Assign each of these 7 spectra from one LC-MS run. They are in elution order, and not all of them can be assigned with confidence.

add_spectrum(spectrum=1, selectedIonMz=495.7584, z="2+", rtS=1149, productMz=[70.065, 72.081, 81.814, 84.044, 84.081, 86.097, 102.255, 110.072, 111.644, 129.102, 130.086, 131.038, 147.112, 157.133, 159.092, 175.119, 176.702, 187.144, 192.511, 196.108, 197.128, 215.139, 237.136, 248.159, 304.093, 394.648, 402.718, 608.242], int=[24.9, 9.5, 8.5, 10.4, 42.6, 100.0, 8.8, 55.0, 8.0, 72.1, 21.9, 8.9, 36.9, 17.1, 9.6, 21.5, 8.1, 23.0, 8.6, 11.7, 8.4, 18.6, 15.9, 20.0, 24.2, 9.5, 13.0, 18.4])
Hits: no reliable match

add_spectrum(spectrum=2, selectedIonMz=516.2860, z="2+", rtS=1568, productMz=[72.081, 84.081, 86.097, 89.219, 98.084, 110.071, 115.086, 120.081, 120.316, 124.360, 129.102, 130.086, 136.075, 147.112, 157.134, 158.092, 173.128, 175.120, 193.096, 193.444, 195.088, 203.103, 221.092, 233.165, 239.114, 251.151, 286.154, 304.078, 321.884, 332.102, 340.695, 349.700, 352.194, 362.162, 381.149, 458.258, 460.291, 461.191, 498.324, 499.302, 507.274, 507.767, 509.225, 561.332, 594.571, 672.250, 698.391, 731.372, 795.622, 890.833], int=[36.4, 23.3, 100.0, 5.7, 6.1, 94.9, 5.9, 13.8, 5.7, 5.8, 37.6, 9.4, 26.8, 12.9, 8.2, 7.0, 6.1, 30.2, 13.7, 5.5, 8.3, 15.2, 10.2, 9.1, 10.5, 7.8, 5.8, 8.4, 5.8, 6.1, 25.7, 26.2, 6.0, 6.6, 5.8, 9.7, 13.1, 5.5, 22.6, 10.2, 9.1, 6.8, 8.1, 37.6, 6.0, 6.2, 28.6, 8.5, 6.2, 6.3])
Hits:
1. GYIHTLTAR [0.80]
Annotated peaks: 175.120 [y1] | 460.291 [y4] | 561.332 [y5] | 698.391 [y6] | 349.700 [y6++] | 221.092 [b2] | 158.092 [y1-NH3] | 340.695 [y6-H2O++] | 193.096 [a2] | 507.274 [parent-H2O++] | 507.767 [parent-NH3++] | 239.114 [HT internal] | 251.151 [IH internal] | 86.097 [imm L/I] | 110.071 [imm H] | 136.075 [imm Y]

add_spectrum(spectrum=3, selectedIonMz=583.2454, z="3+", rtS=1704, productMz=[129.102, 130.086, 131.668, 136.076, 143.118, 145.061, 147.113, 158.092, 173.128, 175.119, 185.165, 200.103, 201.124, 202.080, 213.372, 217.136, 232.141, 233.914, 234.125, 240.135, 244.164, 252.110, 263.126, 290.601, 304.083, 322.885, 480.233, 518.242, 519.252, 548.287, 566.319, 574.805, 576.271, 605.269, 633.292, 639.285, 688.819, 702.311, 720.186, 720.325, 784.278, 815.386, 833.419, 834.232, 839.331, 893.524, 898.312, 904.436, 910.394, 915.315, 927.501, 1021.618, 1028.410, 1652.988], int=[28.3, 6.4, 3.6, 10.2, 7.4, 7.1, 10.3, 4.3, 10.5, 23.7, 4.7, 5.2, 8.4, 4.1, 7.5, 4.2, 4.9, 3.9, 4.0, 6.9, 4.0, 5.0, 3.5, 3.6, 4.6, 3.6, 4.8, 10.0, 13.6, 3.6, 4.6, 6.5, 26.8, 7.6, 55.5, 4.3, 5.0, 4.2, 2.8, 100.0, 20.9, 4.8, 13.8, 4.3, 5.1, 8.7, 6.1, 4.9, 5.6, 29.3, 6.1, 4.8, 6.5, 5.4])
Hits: unknown

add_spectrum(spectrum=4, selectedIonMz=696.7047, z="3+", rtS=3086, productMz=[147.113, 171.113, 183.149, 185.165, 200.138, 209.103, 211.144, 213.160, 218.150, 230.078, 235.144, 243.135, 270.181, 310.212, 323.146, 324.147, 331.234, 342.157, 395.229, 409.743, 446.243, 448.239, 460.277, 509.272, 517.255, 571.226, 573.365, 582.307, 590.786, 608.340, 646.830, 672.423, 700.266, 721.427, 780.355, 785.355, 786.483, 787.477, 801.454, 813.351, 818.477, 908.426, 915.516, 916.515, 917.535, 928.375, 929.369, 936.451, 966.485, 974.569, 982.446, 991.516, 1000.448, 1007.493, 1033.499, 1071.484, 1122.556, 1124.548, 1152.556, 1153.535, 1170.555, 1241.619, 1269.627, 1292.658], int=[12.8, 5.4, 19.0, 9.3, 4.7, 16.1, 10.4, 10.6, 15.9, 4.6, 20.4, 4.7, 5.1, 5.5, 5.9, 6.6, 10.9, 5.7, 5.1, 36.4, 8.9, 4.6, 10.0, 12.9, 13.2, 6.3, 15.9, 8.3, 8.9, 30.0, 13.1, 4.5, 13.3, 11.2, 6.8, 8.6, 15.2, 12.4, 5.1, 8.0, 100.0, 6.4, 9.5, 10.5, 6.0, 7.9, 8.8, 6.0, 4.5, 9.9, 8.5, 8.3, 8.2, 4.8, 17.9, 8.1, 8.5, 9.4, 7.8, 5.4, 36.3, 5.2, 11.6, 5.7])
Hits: unassigned
Some peaks fit a peptide that may have been co-isolated: GFHNDELDNQENVLEIAK, 3+, precursor 695.67. Ions: 147.113 [y1] | 218.150 [y2] | 331.234 [y3] | 342.157 [b3] | 460.277 [y4] | 571.226 [b5] | 573.365 [y5] | 700.266 [b6] | 813.351 [b7] | 915.516 [y8] | 928.375 [b8]

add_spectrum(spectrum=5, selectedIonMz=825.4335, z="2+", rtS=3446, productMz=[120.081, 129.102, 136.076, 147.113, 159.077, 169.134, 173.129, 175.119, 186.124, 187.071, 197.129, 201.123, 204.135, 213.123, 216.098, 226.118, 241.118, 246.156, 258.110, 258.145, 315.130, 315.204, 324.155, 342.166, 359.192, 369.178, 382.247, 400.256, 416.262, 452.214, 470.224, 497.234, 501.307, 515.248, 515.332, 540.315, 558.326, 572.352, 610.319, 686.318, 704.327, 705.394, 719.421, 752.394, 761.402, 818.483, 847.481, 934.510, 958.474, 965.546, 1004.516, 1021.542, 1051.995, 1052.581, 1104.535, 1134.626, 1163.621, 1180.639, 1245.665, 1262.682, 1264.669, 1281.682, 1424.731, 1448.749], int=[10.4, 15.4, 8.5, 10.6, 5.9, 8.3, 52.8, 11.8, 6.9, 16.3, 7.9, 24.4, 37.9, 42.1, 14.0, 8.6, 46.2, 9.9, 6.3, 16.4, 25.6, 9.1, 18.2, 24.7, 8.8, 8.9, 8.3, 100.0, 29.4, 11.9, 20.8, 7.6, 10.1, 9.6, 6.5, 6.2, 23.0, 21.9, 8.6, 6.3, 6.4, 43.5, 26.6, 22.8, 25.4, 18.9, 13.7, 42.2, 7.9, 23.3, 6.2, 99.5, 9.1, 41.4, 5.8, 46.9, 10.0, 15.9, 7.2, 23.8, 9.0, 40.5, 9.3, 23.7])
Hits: unidentified
Some peaks fit a peptide that may have been co-isolated: TVGEQLSSQFGVGLAR, 2+, precursor 824.94. Ions: 175.119 [y1] | 201.123 [b2] | 246.156 [y2] | 258.145 [b3] | 416.262 [y4] | 515.248 [b5] | 515.332 [y5] | 572.352 [y6] | 719.421 [y7] | 847.481 [y8] | 934.510 [y9] | 1021.542 [y10] | 1134.626 [y11] | 1262.682 [y12] | 1448.749 [y14]

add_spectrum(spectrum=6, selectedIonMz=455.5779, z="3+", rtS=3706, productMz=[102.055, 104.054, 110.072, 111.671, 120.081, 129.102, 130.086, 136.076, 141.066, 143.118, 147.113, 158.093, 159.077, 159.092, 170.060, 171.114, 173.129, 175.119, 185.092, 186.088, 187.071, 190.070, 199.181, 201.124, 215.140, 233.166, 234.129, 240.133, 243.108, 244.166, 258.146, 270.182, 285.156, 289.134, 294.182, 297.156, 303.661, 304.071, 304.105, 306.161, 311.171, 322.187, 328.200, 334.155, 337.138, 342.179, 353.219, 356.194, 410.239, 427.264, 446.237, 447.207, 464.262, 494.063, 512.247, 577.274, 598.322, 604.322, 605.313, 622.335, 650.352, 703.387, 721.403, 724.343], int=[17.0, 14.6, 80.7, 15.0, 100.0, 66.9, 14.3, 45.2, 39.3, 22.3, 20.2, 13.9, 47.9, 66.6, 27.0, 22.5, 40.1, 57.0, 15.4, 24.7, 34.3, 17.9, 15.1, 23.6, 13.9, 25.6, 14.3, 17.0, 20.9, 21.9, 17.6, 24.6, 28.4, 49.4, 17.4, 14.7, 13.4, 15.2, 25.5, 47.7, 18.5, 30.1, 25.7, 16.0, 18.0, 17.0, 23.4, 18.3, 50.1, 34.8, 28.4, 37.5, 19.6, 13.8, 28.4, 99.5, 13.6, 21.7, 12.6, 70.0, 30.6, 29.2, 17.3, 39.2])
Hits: none found

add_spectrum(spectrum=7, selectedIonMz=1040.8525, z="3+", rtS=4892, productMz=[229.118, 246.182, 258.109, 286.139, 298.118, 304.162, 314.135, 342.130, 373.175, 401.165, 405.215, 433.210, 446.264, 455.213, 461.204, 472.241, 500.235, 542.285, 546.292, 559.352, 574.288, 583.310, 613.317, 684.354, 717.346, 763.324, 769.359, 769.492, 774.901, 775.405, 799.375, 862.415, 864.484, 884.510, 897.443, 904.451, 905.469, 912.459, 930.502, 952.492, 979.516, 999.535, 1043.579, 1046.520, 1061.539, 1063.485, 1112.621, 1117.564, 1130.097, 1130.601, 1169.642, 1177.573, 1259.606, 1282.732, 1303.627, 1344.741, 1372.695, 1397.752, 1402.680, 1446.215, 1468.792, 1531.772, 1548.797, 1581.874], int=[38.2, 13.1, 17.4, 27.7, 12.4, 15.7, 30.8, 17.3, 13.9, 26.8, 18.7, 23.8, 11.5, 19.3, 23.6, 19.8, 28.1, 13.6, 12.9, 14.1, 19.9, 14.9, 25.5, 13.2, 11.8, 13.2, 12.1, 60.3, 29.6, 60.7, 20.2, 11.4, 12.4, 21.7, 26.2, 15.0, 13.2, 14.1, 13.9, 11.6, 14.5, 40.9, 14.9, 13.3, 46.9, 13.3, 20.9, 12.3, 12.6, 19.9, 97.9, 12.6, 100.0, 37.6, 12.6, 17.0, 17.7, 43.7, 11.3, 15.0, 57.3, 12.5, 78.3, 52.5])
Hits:
1. EWGLYDKVWQAGAMLLPVNSVGVMGDER [0.80]
Annotated peaks: 304.162 [y2] | 862.415 [y8] | 1063.485 [y10] | 1259.606 [y12] | 1372.695 [y13] | 1177.573 [b9] | 717.346 [b12++] | 298.118 [b2-H2O]

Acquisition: The sample was prepared from Maribacter sp. MAR_2009_72. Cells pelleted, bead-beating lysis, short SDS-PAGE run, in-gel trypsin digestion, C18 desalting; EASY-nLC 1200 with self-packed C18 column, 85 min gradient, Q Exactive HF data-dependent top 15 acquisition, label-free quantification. Conditions of this sample: strain: MAR_2009_72 (DSM 29384); material: cells; medium: HaHa_100V with 0.3 g/L casamino acids; treatment: galactose; dose: 2 g/L; time: harvest at OD600 0.25. Protease: trypsin. Which instrument and fragmentation? Q Exactive HF and HCD.